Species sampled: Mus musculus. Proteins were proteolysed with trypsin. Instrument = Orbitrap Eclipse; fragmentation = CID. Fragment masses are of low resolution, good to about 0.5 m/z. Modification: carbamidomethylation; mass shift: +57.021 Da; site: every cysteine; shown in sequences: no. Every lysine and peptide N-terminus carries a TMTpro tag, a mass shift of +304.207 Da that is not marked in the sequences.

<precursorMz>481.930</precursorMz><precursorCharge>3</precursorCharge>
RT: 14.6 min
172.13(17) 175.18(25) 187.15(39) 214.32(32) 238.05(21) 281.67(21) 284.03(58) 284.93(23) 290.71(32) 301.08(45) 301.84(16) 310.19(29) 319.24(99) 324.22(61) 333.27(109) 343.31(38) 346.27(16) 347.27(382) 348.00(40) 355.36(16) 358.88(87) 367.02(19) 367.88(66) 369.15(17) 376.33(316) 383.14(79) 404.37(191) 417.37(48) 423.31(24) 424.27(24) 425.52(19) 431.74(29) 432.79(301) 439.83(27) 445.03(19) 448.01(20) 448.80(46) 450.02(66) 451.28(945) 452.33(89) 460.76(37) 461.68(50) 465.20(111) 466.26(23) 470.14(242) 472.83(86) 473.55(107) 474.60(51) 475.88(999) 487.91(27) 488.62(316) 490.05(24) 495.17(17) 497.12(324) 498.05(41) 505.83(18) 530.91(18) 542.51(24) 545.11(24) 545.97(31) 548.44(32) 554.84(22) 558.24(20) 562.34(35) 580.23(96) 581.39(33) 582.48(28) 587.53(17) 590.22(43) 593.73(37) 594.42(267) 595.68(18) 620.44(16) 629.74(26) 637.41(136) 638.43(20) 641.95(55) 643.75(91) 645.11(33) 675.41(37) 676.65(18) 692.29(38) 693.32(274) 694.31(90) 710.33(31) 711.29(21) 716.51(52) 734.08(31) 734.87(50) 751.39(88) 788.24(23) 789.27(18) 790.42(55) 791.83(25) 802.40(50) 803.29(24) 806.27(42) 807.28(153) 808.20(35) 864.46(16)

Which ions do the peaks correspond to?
{"451.28": "y1 +K", "580.23": "y2 +E", "637.41": "y3 +G", "319.24": "y3^2", "751.39": "y4 +N", "376.33": "y4^2", "465.20": "b1 +C", "693.32": "b3 +EV", "347.27": "b3^2", "807.28": "b4 +N", "404.37": "b4^2", "432.79": "b5^2 +G", "497.12": "b6^2 +E", "562.34": "y2-H2O", "475.88": "p-H2O^3", "452.33": "y1 isotope", "466.26": "b1 isotope", "581.39": "y2 isotope", "638.43": "y3 isotope", "694.31": "b3 isotope", "808.20": "b4 isotope"}

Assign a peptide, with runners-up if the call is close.
CEVNGEK
P(correct): 0.99
Alternatives: n/a

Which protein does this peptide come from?
Glutathione peroxidase 1 (Gpx1, P11352), residues 113 to 119.

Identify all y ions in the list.
y1, y2, y3 and y4.

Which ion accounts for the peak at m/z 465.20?
m/z: 465.20 | Ion: b1 | Description: the first residue (C), charge 1+